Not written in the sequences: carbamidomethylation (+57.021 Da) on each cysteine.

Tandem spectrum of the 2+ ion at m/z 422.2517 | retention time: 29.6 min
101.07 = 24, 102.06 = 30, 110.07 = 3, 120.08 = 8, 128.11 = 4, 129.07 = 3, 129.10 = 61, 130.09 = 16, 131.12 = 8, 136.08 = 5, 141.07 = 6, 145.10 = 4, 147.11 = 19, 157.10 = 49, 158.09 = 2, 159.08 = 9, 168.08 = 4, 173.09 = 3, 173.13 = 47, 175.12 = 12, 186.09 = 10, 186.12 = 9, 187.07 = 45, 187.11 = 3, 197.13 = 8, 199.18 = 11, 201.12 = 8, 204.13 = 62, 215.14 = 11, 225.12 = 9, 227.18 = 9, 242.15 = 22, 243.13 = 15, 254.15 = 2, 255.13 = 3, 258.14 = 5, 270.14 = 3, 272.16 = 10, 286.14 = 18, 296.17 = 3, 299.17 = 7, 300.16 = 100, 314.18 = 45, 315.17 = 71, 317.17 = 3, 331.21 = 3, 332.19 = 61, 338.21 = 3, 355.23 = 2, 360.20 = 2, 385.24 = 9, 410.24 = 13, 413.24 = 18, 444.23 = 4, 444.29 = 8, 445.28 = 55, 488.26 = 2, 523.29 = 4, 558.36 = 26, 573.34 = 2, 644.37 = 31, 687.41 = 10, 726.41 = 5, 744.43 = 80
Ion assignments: 147.11 is y1; 204.13 is y2; 332.19 is y3; 445.28 is y4; 558.36 is y5; 687.41 is y6; 744.43 is y7; 157.10 is b2; 286.14 is b3; 130.09 is y1-NH3; 186.12 is y2-H2O; 187.11 is y2-NH3; 314.18 is y3-H2O; 315.17 is y3-NH3; 129.10 is a2; 258.14 is a3; 413.24 is precursor-H2O 2+; 158.09 is int. QG-CO; 159.08 is int. GE-CO; 186.09 is int. QG; 187.07 is int. GE; 199.18 is int. LL-CO; 215.14 is int. EL-CO; 225.12 is int. EL-H2O; 227.18 is int. LL; 242.15 is int. LQ; 243.13 is int. EL; 299.17 is int. LQG; 300.16 is int. GEL; 355.23 is int. LLQ; 101.07 is imm. Q; 102.06 is imm. E
Possible identities:
1. VGELLQGK (99%)
PTMs: none
Chemical formula: C37H66N10O12
Calculated monoisotopic mass: 842.4862 Da
Mass error: +3.2 ppm
Intensity explained: 80%
Bond coverage: 7 of 7
From protein: Periplasmic binding protein domain-containing protein (HMPREF9195_00919, A0AA87NRE5)
Residues: 159-166
Neutral mass: 842.489 Da
Order taken from the database: none

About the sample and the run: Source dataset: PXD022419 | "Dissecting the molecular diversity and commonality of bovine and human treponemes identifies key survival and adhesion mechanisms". The digest was prepared with trypsin. The measurements were made on Q Exactive.